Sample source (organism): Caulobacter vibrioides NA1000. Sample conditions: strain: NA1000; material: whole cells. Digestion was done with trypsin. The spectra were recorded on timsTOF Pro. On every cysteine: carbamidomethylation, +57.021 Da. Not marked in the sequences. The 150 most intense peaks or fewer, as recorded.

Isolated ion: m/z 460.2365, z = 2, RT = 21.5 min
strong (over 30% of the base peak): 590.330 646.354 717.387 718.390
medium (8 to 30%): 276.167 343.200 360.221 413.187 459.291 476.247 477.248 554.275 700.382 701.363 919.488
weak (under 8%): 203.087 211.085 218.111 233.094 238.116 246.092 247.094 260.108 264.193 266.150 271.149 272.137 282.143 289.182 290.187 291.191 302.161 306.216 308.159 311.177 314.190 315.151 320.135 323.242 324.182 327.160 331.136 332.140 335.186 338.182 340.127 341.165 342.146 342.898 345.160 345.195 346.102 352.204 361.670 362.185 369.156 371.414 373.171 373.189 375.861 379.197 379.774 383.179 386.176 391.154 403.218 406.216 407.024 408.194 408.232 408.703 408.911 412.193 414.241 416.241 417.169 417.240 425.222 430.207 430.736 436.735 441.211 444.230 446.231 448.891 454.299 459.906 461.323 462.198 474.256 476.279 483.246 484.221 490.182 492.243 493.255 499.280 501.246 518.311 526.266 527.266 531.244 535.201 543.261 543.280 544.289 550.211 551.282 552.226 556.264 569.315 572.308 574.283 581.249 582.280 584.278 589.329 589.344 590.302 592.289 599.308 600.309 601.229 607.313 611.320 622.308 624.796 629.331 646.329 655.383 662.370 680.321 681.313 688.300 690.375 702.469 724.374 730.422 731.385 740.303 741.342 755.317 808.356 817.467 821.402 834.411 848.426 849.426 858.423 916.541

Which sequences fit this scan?
  AMAGLAETR [99%]

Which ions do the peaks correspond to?
* 203.087 = b2
* 260.108 = MAG internal
* 276.167 = y2
* 373.189 = MAGL internal
* 444.230 = b5
* 476.247 = y4
* 572.308 = y5-NH3
* 589.329 = y5
* 629.331 = y6-NH3
* 646.354 = y6
* 717.387 = y7
* 848.426 = y8
* 849.426 = y8 M+1
Probably co-isolated: AMQMVAAAK [z=2] - y4 360.221, y5 459.291, y6 590.330, y7 718.390